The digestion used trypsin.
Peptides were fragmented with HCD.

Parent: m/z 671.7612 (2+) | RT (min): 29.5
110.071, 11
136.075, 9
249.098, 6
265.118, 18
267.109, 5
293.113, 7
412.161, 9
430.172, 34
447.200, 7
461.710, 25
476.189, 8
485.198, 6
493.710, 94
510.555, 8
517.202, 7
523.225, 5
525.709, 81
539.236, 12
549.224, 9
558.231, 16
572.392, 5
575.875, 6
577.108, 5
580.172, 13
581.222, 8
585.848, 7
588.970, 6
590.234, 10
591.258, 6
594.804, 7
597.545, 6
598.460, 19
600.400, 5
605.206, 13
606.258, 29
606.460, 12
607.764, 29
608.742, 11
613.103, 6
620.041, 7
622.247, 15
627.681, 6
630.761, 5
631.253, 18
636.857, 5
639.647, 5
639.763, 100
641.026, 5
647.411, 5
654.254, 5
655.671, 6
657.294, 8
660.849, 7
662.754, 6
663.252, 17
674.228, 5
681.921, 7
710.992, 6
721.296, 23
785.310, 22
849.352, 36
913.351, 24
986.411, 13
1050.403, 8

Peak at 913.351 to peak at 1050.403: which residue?
The gap amounts to 137.052; the matching residue is histidine (H) at residue mass 137.059.

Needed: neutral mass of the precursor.
1341.508 Da, obtained as 2 × (m/z − 1.00728).

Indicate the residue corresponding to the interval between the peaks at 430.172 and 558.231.
The gap amounts to 128.059; the matching residue is glutamine (Q) at residue mass 128.059.

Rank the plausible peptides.
YEHQDM(+15.99)NM(+15.99)SR (0.99)

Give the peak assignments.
{"precursor-CH4SO++": 639.763, "y8-CH4SO++": 493.710, "y8++": 525.709, "y7-CH4SO+": 849.352, "b3+": 430.172, "y7+": 913.351, "y6-CH4SO+": 721.296, "a2+": 265.118, "precursor-NH3++": 663.252, "b4+": 558.231, "y8-CH4SO+": 986.411, "imm H": 110.071, "y9++": 590.234, "imm Y": 136.075, "b3-H2O+": 412.161, "y9-H2O++": 581.222, "y8+": 1050.403, "b2+": 293.113, "precursor-H2O++": 662.754, "y4+": 523.225}

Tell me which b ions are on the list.
b2, b3 and b4.

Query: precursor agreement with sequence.
The calculated m/z comes out at 671.7612, for an error of 0.0 ppm.

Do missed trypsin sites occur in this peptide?
No missed sites.